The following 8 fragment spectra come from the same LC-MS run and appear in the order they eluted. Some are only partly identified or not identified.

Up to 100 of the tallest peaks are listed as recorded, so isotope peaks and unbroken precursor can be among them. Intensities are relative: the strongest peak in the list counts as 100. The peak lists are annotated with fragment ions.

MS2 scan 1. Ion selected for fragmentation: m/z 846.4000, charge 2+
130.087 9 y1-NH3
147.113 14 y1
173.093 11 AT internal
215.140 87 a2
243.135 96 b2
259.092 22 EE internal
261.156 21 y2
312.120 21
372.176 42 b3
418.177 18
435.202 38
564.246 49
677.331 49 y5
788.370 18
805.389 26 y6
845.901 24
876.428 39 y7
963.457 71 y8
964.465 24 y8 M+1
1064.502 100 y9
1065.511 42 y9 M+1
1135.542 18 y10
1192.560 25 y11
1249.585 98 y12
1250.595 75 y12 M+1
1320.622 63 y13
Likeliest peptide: LEEAGGATSAQVE(+57.02)MNK
ID confidence: 0.55
Alternatives: LEEAGGATSAQVEM(+57.02)NK (confidence 0.20)
The site of the modification is ambiguous.

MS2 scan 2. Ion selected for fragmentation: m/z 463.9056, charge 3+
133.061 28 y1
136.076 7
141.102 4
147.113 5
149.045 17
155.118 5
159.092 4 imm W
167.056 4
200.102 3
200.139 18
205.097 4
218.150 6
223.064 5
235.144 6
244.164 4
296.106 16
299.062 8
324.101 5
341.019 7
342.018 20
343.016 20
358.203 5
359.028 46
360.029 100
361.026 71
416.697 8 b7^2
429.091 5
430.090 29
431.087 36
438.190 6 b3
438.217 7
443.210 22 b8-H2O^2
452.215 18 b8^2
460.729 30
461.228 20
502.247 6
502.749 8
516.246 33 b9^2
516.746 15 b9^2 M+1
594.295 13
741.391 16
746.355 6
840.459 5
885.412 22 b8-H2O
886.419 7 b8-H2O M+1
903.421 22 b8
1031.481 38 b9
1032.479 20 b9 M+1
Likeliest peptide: NWHHGLSAQILN
ID confidence: 0.80
Alternatives: none close

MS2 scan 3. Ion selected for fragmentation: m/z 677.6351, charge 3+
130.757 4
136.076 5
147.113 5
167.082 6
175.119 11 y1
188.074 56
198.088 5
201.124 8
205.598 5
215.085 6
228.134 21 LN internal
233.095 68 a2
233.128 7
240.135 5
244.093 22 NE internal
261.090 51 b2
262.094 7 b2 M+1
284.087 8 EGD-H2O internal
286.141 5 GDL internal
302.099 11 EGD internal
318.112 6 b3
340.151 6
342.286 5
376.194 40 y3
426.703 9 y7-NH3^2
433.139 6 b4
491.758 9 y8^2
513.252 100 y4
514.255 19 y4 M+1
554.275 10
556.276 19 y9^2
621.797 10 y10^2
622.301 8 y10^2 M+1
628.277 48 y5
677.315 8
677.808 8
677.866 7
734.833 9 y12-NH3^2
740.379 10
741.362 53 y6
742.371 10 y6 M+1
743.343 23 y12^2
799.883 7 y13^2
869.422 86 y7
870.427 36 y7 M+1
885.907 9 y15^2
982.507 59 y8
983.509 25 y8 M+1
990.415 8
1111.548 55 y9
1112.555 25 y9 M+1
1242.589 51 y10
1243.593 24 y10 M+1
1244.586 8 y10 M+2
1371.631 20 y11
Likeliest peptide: MEGDLNEMEIQLN(+0.98)HSNR
ID confidence: 0.99
Alternatives: none close
Chemical formula: C81H131N25O32S2; Precursor error: +0.1 ppm; Bonds covered: 14 of 16

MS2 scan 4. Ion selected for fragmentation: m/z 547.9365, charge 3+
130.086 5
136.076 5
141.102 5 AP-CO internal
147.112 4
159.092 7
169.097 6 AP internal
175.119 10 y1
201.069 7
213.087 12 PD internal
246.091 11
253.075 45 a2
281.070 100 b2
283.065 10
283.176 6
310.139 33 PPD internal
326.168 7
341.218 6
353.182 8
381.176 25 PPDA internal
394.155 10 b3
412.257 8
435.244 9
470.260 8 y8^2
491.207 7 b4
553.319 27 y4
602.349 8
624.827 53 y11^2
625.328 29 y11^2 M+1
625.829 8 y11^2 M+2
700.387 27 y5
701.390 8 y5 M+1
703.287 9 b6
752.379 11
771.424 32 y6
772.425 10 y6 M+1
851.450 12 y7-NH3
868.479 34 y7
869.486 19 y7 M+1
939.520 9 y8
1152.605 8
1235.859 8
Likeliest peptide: C(+39.99)HIPPDAPAFIQHR
ID confidence: 0.75
Alternatives: none close

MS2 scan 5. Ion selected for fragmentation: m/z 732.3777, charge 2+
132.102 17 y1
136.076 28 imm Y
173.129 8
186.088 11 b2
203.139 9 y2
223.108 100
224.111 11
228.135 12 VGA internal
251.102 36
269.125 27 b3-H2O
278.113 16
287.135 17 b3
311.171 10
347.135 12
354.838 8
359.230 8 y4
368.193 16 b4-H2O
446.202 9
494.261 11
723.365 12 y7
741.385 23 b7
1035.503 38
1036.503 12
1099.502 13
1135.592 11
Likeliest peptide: GQTVQQVYNSVGAL
ID confidence: 0.90
Alternatives: none close
Chemical formula: C63H102N18O22; Precursor error: -0.5 ppm; Bonds covered: 6 of 13

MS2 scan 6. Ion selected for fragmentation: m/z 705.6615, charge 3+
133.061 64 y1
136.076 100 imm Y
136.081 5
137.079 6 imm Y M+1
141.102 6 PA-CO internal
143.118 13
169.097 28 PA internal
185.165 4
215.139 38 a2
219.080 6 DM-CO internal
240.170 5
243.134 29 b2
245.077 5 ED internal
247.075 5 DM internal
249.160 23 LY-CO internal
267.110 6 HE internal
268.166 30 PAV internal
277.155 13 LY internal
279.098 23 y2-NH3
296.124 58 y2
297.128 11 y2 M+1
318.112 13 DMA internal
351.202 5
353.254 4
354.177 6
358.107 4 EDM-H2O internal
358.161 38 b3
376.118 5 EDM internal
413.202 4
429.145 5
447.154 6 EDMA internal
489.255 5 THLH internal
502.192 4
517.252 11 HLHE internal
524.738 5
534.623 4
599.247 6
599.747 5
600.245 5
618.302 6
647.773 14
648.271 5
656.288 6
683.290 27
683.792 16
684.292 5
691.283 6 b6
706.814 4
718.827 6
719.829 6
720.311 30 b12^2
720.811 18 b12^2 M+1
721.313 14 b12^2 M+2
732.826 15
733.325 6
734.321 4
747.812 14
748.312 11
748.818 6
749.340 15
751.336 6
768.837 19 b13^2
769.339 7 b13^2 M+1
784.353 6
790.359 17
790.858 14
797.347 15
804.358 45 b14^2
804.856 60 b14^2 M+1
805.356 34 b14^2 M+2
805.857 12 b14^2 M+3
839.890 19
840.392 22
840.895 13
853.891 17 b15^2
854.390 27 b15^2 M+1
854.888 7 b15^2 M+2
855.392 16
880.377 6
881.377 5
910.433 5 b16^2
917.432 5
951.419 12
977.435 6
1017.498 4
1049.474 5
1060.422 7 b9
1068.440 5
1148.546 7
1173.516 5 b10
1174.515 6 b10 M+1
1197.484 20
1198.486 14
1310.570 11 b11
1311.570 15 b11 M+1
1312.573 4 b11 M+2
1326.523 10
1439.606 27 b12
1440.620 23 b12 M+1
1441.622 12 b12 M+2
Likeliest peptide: IEDMAMMTHLHEPAVLYN
ID confidence: 0.99
Alternatives: none close
Chemical formula: C92H143N23O28S3; Precursor error: -0.4 ppm; Bonds covered: 12 of 17

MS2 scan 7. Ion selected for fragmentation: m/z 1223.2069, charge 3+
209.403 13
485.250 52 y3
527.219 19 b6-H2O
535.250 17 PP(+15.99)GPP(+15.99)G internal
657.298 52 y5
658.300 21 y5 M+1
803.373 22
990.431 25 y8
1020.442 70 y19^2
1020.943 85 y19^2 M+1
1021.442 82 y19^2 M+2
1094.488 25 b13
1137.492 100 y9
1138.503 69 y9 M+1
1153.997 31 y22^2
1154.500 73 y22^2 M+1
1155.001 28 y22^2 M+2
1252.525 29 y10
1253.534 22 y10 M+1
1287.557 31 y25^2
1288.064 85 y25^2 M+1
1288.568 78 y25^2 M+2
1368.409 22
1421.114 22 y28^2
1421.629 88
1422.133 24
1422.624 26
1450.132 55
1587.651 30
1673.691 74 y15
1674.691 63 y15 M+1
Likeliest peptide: GSQGSQGPAGPP(+15.99)GPP(+15.99)GPP(+15.99)GPP(+15.99)GVSGGGYDFGFEGDFYR
ID confidence: 0.30
Alternatives: none close

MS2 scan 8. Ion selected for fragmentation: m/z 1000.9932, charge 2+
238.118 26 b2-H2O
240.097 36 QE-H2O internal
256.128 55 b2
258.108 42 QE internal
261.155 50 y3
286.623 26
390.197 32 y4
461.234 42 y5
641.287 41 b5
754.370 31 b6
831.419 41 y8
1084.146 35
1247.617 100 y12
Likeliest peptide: (+27.99)-NLQQEISDLTEQIAEGGK
ID confidence: 0.35
Alternatives: none close

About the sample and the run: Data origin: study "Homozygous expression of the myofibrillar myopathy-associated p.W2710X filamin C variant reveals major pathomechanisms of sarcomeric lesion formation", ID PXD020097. Sample: Mus musculus. The study examines homozygous knock-in mice carrying the myofibrillar myopathy-associated filamin C p.W2711X truncation to uncover mechanisms of sarcomeric lesion formation. Type I and type II fibers were laser-microdissected from soleus muscle of homozygous and wild-type mice and compared by label-free spectral-counting proteomics. The digesting enzyme was trypsin. Recorded on Q Exactive.